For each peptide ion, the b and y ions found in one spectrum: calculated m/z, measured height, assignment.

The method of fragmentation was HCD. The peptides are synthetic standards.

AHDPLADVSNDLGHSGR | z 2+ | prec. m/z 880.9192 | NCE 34
175.119	112	y1
209.103	653	b2
319.172	60	y3
324.130	783	b3
456.231	27	y4
513.253	71	y5
534.267	52	b5
605.304	38	b6
626.337	309	y6
719.358	75	y14^2
720.331	55	b7
741.364	42	y7
819.400	51	b8
845.401	40	y16^2
855.407	42	y8
942.439	232	y9
1041.507	273	y10
1156.534	270	y11
1227.571	260	y12
1340.655	124	y13
1437.708	999	y14
1552.735	207	y15

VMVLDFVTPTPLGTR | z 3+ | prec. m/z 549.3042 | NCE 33
175.119	174	y1
231.116	393	b2
272.166	264	y5^2
322.690	37	y6^2
330.185	84	b3
333.188	146	y3
371.216	70	y7^2
421.740	58	y8^2
446.272	78	y4
543.325	915	y5
558.296	122	b5
644.373	148	y6
705.364	98	b6
741.425	999	y7
842.473	258	y8
1203.637	31	y11

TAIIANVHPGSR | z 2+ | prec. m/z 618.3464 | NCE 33
173.092	442	b2
175.119	81	y1
286.176	558	b3
319.172	46	y3
383.701	50	y7^2
399.260	86	b4
416.225	649	y4
419.220	153	y8^2
470.297	28	b5
475.762	185	y9^2
532.304	102	y10^2
553.284	412	y5
584.340	26	b6
652.353	176	y6
683.409	31	b7
766.395	535	y7
820.468	36	b8
837.433	999	y8
950.517	670	y9
1063.601	130	y10

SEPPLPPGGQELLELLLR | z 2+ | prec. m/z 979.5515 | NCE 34
175.119	77	y1
217.082	67	b2
288.203	20	y2
314.135	54	b3
401.287	24	y3
411.187	108	b4
514.371	79	y4
524.271	58	b5
621.324	21	b6
643.414	28	y5
669.393	164	y12^2
717.919	999	y13^2
756.498	48	y6
774.461	11	y14^2
822.988	8	y15^2
869.582	65	y7
871.514	694	y16^2
998.624	41	y8
1126.683	16	y9
1183.704	48	y10
1240.726	163	y11
1337.779	275	y12
1434.832	797	y13
1547.916	57	y14
1644.968	99	y15
1742.021	9	y16

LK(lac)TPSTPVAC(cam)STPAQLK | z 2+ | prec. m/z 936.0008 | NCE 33
147.113	146	y1
260.197	53	y2
314.207	999	b2
415.255	892	b3
556.345	630	y5
657.393	115	y6
744.425	142	y7
975.493	167	y9

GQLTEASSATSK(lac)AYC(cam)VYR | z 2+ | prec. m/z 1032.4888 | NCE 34
175.119	231	y1
186.087	186	b2
299.171	49	b3
338.182	34	y2
437.251	24	y3
1033.480	999	b11
1219.578	24	y9

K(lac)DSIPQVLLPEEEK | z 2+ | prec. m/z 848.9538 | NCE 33
147.113	156	y1
276.155	38	y2
316.150	999	b2
403.182	483	b3
405.198	29	y3
429.234	34	y7^2
631.293	560	y5
744.377	81	y6
857.461	99	y7
1181.641	232	y10

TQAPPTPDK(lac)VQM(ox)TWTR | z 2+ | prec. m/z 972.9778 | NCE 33
175.119	149	y1
230.114	242	b2
276.167	46	y2
301.151	134	b3
462.246	30	y3
563.294	39	y4
675.330	128	y10^2
710.329	34	y5
725.853	50	y11^2
774.380	144	y12^2
822.906	999	y13^2
838.388	69	y6
858.425	56	y14^2
937.456	43	y7
1137.572	87	y8
1349.652	334	y10
1547.752	154	y12
1644.805	87	y13